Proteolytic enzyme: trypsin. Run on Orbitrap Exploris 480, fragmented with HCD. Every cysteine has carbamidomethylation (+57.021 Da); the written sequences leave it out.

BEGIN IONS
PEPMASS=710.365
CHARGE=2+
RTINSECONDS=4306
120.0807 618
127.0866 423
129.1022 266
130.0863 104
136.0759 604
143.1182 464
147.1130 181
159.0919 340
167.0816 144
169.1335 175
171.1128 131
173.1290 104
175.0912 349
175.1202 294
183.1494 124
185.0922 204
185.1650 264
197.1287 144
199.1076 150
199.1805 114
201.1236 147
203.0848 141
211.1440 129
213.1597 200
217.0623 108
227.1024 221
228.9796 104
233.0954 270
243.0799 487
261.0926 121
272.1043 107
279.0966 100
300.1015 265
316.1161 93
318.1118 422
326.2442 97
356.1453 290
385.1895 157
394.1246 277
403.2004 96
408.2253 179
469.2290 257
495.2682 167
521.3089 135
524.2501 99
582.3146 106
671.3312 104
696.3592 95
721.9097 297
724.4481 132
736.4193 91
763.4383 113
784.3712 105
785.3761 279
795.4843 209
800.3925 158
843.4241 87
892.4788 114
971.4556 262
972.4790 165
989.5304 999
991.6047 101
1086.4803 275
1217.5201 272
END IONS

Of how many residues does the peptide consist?
12 residues in total.

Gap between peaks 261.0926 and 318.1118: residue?
Spacing 57.0192 -> glycine (G), residue mass 57.0215.

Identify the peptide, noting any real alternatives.
EMGIPEELLNFK, probability 99%

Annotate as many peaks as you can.
120.0807 [imm. F] | 129.1022 [y1-H2O] | 130.0863 [y1-NH3] | 147.1130 [y1] | 233.0954 [a2] | 243.0799 [b2-H2O] | 261.0926 [b2] | 300.1015 [b3-H2O] | 318.1118 [b3] | 356.1453 [int. PEE] | 408.2253 [y3] | 469.2290 [int. IPEE] | 495.2682 [y8^2+] | 521.3089 [y4] | 582.3146 [int. PEELL] | 696.3592 [int. PEELLN] | 763.4383 [y6] | 892.4788 [y7] | 989.5304 [y8]

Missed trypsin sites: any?
None were missed.